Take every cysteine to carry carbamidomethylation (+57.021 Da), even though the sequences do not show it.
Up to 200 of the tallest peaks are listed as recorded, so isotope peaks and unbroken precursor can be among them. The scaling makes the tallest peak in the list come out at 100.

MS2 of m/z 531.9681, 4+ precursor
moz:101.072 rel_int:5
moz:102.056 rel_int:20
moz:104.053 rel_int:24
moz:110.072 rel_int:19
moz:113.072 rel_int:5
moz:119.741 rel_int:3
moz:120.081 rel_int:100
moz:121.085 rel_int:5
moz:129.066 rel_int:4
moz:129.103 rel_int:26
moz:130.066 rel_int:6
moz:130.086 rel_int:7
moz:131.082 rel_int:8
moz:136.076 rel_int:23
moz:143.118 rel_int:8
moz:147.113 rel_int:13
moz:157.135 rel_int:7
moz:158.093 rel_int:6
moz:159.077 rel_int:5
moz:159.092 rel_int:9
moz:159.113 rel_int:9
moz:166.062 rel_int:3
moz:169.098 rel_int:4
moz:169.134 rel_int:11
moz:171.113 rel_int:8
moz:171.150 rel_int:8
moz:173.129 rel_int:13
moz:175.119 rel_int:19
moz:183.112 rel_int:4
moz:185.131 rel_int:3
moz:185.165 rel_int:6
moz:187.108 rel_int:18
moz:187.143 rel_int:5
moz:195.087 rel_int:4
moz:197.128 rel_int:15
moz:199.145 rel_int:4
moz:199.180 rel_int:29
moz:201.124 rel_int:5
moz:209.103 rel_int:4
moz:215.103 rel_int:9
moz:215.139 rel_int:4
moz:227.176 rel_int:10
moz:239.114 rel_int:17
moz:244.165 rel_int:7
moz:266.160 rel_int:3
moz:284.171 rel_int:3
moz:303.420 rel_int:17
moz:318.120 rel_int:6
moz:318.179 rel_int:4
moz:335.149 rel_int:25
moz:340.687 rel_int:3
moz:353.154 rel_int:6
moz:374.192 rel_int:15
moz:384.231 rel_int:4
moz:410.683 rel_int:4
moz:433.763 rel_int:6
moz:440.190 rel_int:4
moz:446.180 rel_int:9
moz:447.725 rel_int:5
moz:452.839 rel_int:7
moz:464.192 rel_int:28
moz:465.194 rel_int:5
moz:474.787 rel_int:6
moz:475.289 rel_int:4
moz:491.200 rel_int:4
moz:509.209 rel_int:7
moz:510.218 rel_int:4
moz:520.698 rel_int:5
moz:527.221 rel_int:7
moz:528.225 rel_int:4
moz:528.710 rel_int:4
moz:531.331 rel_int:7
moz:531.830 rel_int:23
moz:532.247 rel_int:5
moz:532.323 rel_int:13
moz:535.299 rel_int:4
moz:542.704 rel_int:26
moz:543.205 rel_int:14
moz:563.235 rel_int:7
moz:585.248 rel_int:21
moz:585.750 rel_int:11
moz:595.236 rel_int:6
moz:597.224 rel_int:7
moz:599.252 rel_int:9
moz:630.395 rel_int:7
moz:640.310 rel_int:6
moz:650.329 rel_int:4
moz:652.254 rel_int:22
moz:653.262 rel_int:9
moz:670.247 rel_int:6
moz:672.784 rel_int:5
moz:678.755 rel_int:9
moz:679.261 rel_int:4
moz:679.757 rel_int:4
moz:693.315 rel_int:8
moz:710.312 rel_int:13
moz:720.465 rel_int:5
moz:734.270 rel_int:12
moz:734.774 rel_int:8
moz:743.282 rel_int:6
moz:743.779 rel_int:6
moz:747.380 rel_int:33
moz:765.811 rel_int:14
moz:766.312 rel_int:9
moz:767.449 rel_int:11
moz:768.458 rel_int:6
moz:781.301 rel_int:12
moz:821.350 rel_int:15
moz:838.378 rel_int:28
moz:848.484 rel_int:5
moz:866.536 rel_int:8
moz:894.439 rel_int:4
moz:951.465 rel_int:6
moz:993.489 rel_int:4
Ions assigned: no assignments
Candidate sequences: unknown
Measured neutral mass: 2123.843 Da

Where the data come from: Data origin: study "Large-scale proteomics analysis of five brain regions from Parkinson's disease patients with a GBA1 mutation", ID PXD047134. The sample material stems from Homo sapiens. Experimental condition: material: brain tissue; clinical group: idiopathic Parkinson's disease. Proteins were proteolysed with trypsin. Spectra from Q Exactive HF, fragmentation method HCD.